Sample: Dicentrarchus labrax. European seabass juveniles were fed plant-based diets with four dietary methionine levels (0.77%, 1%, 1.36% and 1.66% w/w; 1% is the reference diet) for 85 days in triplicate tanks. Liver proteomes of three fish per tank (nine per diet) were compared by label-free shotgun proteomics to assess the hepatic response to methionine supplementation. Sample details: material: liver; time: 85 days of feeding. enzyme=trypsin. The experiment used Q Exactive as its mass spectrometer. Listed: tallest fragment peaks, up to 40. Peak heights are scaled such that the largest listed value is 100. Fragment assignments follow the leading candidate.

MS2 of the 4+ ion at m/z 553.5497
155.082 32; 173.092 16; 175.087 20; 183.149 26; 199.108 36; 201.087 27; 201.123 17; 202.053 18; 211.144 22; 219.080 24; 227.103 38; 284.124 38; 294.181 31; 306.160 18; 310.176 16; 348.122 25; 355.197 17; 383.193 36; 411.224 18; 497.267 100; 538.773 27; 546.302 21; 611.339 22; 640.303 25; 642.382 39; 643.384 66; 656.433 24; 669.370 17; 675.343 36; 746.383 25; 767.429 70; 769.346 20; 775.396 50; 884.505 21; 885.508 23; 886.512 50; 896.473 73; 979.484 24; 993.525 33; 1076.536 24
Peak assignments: 656.433 y6; 546.302 b4; 675.343 b5 +E; 746.383 b6 +A
Suggested sequence: RFLEEATQVSQEHPVVITK
Estimated confidence: 0.60
Alternative assignments: none